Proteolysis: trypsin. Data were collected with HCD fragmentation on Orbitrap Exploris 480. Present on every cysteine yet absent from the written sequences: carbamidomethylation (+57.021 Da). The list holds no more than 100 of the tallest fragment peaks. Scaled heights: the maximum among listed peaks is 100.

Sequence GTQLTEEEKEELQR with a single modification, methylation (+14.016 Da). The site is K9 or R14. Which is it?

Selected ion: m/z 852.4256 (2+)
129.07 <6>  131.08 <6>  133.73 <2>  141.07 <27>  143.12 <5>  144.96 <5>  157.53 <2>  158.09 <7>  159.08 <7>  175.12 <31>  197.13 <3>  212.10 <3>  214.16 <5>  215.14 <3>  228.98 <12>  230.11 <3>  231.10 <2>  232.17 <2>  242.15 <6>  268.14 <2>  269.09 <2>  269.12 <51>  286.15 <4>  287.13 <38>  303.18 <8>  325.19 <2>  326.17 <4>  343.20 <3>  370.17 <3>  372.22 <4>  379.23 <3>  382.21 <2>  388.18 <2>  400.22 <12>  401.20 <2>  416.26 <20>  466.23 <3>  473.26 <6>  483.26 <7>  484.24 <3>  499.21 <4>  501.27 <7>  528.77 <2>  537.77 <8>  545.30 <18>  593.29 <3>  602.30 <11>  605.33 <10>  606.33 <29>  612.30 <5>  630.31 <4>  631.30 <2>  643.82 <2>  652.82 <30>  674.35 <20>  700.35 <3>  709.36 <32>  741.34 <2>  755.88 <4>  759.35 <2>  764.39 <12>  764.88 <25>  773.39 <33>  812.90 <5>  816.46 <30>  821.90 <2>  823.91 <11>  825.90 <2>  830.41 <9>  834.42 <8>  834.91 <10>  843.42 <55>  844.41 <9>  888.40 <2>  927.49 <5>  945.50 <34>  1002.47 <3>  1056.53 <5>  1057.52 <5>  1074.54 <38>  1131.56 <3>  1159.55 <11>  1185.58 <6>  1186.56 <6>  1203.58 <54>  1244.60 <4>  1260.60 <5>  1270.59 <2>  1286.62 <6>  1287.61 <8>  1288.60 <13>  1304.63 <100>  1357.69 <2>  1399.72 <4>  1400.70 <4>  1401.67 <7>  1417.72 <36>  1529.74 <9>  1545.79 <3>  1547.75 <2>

The assignment to K9 agrees with y(1) at 175.12, y(3) at 416.26 and y(5) at 674.35, while the assignment to R14 does not. The peptide is GTQLTEEEK(me)EELQR; the site is K9.

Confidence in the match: 90%
Labelled peaks: 131.08 [a(2)], 141.07 [b(2)-H2O], 158.09 [y(1)-NH3], 159.08 [b(2)], 175.12 [y(1)], 197.13 [int LT-H2O], 212.10 [int TQ-H2O], 214.16 [int QL-CO], 215.14 [int LT], 230.11 [int TQ], 231.10 [int TE], 242.15 [int QL], 269.12 [b(3)-H2O], 286.15 [y(2)-NH3], 287.13 [b(3)], 303.18 [y(2)], 372.22 [a(4)], 382.21 [b(4)-H2O], 400.22 [b(4)], 401.20 [int EEK(me)], 416.26 [y(3)], 473.26 [y(7)++], 483.26 [b(5)-H2O], 484.24 [b(5)-NH3], 501.27 [b(5)], 528.77 [y(8)-H2O++], 537.77 [y(8)++], 545.30 [y(4)], 593.29 [y(9)-H2O++], 602.30 [y(9)++], 612.30 [b(6)-H2O], 630.31 [b(6)], 643.82 [y(10)-H2O++], 652.82 [y(10)++], 674.35 [y(5)], 700.35 [y(11)-H2O++], 709.36 [y(11)++], 741.34 [b(7)-H2O], 759.35 [b(7)], 764.39 [y(12)-H2O++], 764.88 [y(12)-NH3++], 773.39 [y(12)++], 816.46 [y(6)], 823.91 [y(13)++], 843.42 [precursor-H2O++], 888.40 [b(8)], 927.49 [y(7)-H2O], 945.50 [y(7)], 1056.53 [y(8)-H2O], 1057.52 [y(8)-NH3], 1074.54 [y(8)], 1131.56 [a(10)], 1159.55 [b(10)], 1185.58 [y(9)-H2O], 1186.56 [y(9)-NH3], 1203.58 [y(9)], 1260.60 [a(11)], 1270.59 [b(11)-H2O], 1286.62 [y(10)-H2O], 1287.61 [y(10)-NH3], 1288.60 [b(11)], 1304.63 [y(10)], 1400.70 [y(11)-NH3], 1401.67 [b(12)], 1417.72 [y(11)], 1529.74 [b(13)], 1545.79 [y(12)]